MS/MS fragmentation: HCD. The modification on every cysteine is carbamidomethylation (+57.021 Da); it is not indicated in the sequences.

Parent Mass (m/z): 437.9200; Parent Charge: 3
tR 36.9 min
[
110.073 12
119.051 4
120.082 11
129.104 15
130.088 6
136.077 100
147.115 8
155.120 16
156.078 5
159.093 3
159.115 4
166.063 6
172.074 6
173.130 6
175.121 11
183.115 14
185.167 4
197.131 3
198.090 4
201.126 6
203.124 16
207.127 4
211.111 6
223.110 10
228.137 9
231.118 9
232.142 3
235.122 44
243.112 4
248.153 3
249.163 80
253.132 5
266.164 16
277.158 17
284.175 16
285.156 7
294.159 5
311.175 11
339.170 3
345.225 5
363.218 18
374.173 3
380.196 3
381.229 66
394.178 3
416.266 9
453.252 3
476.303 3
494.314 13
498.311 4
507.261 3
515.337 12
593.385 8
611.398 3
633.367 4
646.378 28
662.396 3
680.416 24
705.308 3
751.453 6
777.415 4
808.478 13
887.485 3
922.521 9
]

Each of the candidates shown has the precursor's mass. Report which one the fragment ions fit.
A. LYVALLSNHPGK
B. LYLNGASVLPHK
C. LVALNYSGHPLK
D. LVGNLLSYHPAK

LYLNGASVLPHK, option B. In terms of matched b and y ions, the counts are 2 for A, 10 for B, 2 for C and 1 for D.

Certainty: confident
Labelled peaks:
ion	m/z
immonium H	110.073
y1-H2O	129.104
y1-NH3	130.088
immonium Y	136.077
y1	147.115
int(NG)	172.074
int(PH-CO)	207.127
int(LN)	228.137
int(PH)	235.122
int(NGA)	243.112
a2	249.163
y2-H2O	266.164
b2	277.158
y2	284.175
y3-H2O	363.218
y3	381.229
y9-NH3^2	453.252
y4-H2O	476.303
y4	494.314
y5	593.385
y6	680.416
y7	751.453
y8	808.478
y9	922.521